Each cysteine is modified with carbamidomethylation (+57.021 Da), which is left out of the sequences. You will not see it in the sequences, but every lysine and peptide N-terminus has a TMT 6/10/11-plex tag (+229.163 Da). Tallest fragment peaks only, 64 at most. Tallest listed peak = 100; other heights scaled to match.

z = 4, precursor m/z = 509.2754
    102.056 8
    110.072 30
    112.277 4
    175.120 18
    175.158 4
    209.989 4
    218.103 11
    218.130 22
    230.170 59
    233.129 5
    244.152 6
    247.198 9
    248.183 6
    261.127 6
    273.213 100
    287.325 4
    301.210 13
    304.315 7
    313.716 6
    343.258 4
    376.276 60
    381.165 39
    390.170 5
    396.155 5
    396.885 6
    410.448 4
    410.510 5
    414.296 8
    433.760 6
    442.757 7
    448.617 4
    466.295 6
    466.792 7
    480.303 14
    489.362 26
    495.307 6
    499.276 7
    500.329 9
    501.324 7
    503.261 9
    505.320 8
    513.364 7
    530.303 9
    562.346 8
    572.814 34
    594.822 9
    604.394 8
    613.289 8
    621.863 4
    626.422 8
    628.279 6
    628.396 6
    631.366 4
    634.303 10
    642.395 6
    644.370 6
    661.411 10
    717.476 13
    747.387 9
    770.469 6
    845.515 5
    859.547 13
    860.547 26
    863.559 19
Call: GPDGRPLHEVIMEQAR
Certainty: 0.90
Modifications: only the fixed ones
Matched intensity: 22%
Bond coverage: 7 of 15
Source protein: Complex I intermediate-associated protein 30, mitochondrial (Ndufaf1, A6HPG9)
Taxon: Rattus norvegicus
Measured neutral mass: 2033.072 Da
Explained peaks:
E immonium	102.056
H immonium	110.072
y1	175.120
tag ion	230.170
b9³⁺	396.885
b3	499.276
y4	503.261
b8²⁺	530.303
b9²⁺	594.822
y5	634.303
y6	747.387

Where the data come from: This one is from Rattus norvegicus. Sample conditions: material: adenohypophysis; multiplexed conditions: negative control and GnRH (gonadorelin) treated. Protease for the digest: trypsin. Fragment spectra were generated by HCD and measured on Q Exactive HF.